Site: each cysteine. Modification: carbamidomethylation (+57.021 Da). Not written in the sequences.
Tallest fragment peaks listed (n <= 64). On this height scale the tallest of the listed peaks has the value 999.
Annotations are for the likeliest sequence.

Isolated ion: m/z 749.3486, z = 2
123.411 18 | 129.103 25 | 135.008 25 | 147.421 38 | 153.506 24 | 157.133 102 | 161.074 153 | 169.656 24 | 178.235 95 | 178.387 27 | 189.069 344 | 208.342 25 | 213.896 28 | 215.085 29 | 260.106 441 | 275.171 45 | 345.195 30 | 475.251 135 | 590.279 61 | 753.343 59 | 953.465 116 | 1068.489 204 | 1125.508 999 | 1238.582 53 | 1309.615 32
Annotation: [(275.171, "y3"), (475.251, "y5"), (590.279, "y6"), (753.343, "y7"), (953.465, "y9"), (1068.489, "y10"), (1125.508, "y11"), (1238.582, "y12"), (1309.615, "y13"), (189.069, "b2"), (260.106, "b3"), (129.103, "y1-H2O"), (161.074, "a2")]
Possible identities:
- GMAIGN(+0.98)SLYDAEGAK	99%
Chemical formula: C63H100N16O24S | Calculated mass: 1496.6817 Da | Precursor error: +0.6 ppm | Intensity explained: 85% | Backbone bonds with an ion: 9 of 14 | Neutral mass: 1496.683 Da | Order not fixed by the main ion series: G1-M2, S7-L8, A11-E12, G13-K15

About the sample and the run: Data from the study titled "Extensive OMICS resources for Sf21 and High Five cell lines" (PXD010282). The study's record names Spodoptera frugiperda and Trichoplusia ni. Sample details: strain: High Five; material: cells; extract: tryptic peptides, high pH reversed-phase prefractionated; method: MaxQuant Andromeda peak list, HCD FTMS. The peptides come from proteins digested with trypsin. The peak lists were processed by MaxQuant, which moves fragments of known charge to their 1+ m/z.